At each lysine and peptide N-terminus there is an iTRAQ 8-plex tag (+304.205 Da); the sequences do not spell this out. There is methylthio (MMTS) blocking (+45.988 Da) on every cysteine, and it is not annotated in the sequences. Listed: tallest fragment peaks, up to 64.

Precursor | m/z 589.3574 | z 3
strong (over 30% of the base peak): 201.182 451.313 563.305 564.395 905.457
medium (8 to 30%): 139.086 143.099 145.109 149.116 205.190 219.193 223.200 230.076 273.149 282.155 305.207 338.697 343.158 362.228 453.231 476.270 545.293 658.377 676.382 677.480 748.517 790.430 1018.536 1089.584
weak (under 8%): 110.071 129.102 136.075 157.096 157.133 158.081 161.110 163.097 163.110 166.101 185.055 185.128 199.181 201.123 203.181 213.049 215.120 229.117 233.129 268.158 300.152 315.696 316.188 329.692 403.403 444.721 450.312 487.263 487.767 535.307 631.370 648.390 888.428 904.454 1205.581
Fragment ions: y1 451.313, y2 564.395, y3 677.480, y4 748.517, b5 790.430, b6 905.457, b7 1018.536, b8 1089.584, int(DIA) 300.152
Sequence: ALDEGDIAILK, 99%
Mods: only the fixed ones | Elemental formula: C65[13C]14H136N18[15N]2O24 | Theoretical neutral mass: 1765.0447 Da | Share of listed intensity explained: 39% | Backbone bonds with an ion: 6 of 10 | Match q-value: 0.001 | Taxon: Trichinella pseudospiralis | Neutral mass: 1765.050 Da

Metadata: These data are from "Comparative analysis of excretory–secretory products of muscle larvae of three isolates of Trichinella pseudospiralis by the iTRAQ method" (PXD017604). The analysed material came from Trichinella pseudospiralis. Enzyme: trypsin. Instrument: Q Exactive.